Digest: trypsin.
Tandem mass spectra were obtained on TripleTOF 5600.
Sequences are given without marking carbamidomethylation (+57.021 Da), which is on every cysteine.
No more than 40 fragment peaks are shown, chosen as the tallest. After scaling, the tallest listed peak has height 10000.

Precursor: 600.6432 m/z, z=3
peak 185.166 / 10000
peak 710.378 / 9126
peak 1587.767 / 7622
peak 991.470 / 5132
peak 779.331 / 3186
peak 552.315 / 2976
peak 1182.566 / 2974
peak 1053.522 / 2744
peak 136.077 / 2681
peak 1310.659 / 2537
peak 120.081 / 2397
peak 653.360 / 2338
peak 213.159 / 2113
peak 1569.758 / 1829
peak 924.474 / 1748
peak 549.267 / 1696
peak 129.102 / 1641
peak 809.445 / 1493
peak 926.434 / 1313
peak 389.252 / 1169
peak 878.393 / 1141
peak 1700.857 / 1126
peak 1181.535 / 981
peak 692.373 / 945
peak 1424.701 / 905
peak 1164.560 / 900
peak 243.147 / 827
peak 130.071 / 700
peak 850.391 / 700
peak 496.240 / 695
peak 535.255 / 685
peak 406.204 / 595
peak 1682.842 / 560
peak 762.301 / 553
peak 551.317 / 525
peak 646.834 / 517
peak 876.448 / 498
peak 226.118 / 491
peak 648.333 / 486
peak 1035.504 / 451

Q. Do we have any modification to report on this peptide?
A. None.

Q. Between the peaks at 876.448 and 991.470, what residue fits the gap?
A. Gap: 115.022 | Match: aspartate (D) | Residue mass: 115.027

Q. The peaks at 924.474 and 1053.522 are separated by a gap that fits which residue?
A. A gap of 129.048 fits glutamate (E), residue mass 129.043.

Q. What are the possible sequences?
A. VIYNKEEDVGTYTIR
Confidence: very high
Not ruled out: -

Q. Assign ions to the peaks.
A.
136.077	immonium Y
185.166	a2
213.159	b2
243.147	internal-NK
389.252	y3
496.240	b8(2+)
535.255	internal-YNKE
552.315	y4
646.834	y11-H2O(2+)
653.360	y5
692.373	y6-H2O
710.378	y6
809.445	y7
876.448	b7
924.474	y8
991.470	b8
1035.504	y9-H2O
1053.522	y9
1164.560	y10-H2O
1182.566	y10
1310.659	y11
1424.701	y12
1569.758	y13-H2O
1587.767	y13
1682.842	y14-H2O
1700.857	y14

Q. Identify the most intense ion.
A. m/z 185.166 corresponds to a2, i.e. the first 2 residues (VI), charge 1+, minus CO.

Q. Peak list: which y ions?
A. y3, y4, y5, y6, y7, y8, y9, y10, y11, y12, y13 and y14.